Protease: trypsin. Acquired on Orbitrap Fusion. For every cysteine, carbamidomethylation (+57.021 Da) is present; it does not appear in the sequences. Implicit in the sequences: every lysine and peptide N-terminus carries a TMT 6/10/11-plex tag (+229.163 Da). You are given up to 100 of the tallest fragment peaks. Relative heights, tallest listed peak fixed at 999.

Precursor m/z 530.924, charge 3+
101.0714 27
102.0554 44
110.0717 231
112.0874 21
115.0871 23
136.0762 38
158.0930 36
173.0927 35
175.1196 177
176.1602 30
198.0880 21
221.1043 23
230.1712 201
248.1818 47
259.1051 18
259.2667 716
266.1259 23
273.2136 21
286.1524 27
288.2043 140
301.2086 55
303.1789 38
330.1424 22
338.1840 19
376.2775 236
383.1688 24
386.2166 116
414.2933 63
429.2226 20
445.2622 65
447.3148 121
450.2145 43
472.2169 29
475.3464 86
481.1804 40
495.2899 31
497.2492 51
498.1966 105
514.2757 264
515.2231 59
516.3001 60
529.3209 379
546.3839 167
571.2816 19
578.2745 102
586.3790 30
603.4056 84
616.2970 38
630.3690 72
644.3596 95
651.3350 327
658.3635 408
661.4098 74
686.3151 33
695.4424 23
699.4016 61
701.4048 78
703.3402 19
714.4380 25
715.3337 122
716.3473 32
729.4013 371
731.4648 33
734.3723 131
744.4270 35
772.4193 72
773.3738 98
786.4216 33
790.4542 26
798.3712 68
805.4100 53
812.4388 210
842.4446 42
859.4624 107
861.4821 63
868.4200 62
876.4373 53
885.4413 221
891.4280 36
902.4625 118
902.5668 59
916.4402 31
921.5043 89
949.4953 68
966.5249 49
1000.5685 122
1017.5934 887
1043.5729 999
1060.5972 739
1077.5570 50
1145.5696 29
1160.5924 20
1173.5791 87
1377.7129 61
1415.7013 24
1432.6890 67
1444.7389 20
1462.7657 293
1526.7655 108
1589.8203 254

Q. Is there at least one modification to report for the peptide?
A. Yes, modified as follows: oxidation on M6 and oxidation on M9.

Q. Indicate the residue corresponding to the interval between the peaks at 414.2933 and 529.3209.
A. Measured gap 115.0276 versus residue mass 115.0269: a match to aspartate (D).

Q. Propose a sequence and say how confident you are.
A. ALDEAM[Oxidation]HQM[Oxidation]QR 99%

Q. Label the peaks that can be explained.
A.
ion	m/z
imm(Q)	101.07
imm(E)	102.06
imm(H)	110.07
imm(R-17)	112.09
y1-17	158.09
y1	175.12
cleaved tag	230.17
a1	273.21
y2-17	286.15
b1	301.21
y2	303.18
y3-64	386.22
b2	414.29
y3	450.21
y4-64	514.28
b3	529.32
b8^2+	571.28
y4	578.27
a4	630.37
y5-64	651.34
b4	658.36
a5	701.40
y5	715.33
b5	729.40
y6-64	798.37
b6-64	812.44
b6	876.44
b7-64	949.50
b8-64	1077.56

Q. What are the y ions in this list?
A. y1, y2, y3, y4 and y5.

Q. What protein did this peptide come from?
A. Bifunctional cytochrome P450/NADPH--P450 reductase 1 (cypD, O08394), residues 182 to 192.

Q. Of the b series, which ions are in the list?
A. b1, b2, b3, b4, b5, b6 and b8.

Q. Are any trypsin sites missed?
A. Count: 0.